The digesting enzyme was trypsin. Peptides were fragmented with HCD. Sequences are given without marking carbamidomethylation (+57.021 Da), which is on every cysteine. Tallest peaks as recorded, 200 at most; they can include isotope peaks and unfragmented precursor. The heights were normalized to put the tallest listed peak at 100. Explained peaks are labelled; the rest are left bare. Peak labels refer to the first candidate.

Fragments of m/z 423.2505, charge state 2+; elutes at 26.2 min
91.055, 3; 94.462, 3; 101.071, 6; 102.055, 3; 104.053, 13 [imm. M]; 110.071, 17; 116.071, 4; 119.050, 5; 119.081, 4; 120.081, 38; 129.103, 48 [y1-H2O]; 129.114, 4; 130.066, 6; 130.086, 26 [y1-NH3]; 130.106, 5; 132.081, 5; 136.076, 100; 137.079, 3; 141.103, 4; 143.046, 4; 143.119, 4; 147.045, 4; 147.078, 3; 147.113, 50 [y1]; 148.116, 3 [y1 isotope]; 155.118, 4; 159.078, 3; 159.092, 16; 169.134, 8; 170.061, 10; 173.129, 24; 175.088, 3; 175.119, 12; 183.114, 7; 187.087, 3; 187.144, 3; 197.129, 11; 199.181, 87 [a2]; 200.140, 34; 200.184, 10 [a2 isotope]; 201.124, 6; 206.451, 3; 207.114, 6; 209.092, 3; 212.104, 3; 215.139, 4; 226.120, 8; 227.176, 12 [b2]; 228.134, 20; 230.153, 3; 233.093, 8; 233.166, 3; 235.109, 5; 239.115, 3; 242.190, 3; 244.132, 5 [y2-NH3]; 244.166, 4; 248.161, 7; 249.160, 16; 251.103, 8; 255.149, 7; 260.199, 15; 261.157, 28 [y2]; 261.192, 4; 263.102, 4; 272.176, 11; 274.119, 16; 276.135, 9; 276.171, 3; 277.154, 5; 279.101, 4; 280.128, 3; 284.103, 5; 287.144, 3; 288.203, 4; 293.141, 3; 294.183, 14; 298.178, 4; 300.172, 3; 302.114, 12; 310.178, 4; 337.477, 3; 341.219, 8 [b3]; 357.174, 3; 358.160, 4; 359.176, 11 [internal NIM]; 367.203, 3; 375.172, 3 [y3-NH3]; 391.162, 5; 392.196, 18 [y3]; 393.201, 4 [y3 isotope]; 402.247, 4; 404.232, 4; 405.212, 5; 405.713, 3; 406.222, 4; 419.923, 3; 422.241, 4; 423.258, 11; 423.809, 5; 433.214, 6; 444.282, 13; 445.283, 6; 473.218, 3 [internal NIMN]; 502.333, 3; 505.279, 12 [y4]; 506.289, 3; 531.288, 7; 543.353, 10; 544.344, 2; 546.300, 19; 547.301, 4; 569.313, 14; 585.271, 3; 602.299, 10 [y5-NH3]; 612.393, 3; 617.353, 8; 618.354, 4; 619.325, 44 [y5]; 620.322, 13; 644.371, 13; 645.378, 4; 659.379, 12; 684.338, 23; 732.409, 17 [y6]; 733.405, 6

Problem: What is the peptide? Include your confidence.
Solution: LLNIMNK, 0.98